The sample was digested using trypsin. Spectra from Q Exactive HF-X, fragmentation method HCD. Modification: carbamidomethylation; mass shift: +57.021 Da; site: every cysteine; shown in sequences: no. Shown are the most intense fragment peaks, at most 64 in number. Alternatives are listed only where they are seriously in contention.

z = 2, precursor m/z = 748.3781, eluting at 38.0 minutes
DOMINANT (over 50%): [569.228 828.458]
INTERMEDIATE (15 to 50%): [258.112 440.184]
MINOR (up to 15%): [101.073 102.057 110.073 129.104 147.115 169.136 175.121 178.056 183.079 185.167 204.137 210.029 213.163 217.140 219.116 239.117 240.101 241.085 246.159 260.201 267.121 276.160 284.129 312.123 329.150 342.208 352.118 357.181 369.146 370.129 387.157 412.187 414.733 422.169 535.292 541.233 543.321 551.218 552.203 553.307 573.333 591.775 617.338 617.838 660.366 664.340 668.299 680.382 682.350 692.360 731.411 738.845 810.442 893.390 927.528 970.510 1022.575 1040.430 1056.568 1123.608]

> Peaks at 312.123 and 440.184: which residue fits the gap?
A gap of 128.061 fits glutamine (Q), residue mass 128.059.

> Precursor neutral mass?
(m/z − 1.00728) × 2 = 1494.742 Da.

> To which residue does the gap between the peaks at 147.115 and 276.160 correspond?
A gap of 129.045 fits glutamate (E), residue mass 129.043.

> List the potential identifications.
(pyro)-QAEQEVPASPTVEK
Confidence: 99%

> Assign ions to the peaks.
147.115 -> y1 | 276.160 -> y2 | 573.333 -> y5 | 660.366 -> y6 | 731.411 -> y7 | 828.458 -> y8 | 414.733 -> y8 2+ | 927.528 -> y9 | 1056.568 -> y10 | 183.079 -> b2 | 312.123 -> b3 | 440.184 -> b4 | 569.228 -> b5 | 668.299 -> b6 | 129.104 -> y1-H2O | 810.442 -> y8-H2O | 422.169 -> b4-H2O | 551.218 -> b5-H2O | 552.203 -> b5-NH3 | 284.129 -> a3 | 412.187 -> a4 | 541.233 -> a5 | 240.101 -> internal EQ-H2O | 258.112 -> internal EQ | 329.150 -> internal AEQ | 357.181 -> internal QEV | 369.146 -> internal EQE-H2O | 387.157 -> internal EQE | 553.307 -> internal PASPTV | 101.073 -> imm(Q) | 102.057 -> imm(E)